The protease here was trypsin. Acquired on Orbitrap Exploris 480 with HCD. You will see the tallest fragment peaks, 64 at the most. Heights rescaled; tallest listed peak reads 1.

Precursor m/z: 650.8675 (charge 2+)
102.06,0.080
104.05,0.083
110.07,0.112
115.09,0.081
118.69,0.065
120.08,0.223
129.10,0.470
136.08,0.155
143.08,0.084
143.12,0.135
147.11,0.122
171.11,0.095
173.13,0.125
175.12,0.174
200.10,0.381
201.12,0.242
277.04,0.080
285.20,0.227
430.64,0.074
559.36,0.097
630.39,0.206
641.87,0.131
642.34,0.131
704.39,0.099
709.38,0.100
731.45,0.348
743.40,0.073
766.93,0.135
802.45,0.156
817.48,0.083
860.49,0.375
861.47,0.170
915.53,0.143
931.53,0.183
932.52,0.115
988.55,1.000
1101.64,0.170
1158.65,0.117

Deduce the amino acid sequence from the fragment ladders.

The precursor's neutral mass is 1299.720 Da, given m/z 650.8675 and charge 2+.

From the C-terminus, the y series, with water plus one proton (19.018) as its origin:
y1 175.12: +156.10 = R
y? 559.36: +384.24 = a gap, left open
y? 630.39: +71.03 = A
y? 731.45: +101.06 = T
y? 860.49: +129.04 = E
y? 931.53: +71.04 = A
y? 988.55: +57.02 = G
y? 1101.64: +113.09 = L/I
y? 1158.65: +57.01 = G
Delta mass, final y ion to intact peptide (MH+): 142.08 = perhaps A + A

The b series is read from the N-terminus and starts from a proton (1.007):
b2 143.08: +142.07 = perhaps A + A
b3 200.10: +57.02 = G

These singly charged ions give only part of the sequence: <142.07>GLGAETA<384.24>R. L stands for leucine or isoleucine, which have the same mass.

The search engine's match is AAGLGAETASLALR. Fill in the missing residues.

142.07: AA, 142.074 by calculation
384.24: SLAL, 384.237 by calculation
Whole peptide: calculated 1299.715 Da, measured 1299.720.

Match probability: 99%
Matched peaks:
immonium E	102.06
a2	115.09
b2	143.08
int. GL-CO	143.12
int. GL	171.11
int. SL-CO	173.13
y1	175.12
b3	200.10
int. SL	201.12
y5	559.36
y6	630.39
parent-H2O^2	641.87
y7	731.45
y8	860.49
y9	931.53
y10	988.55
y11	1101.64
y12	1158.65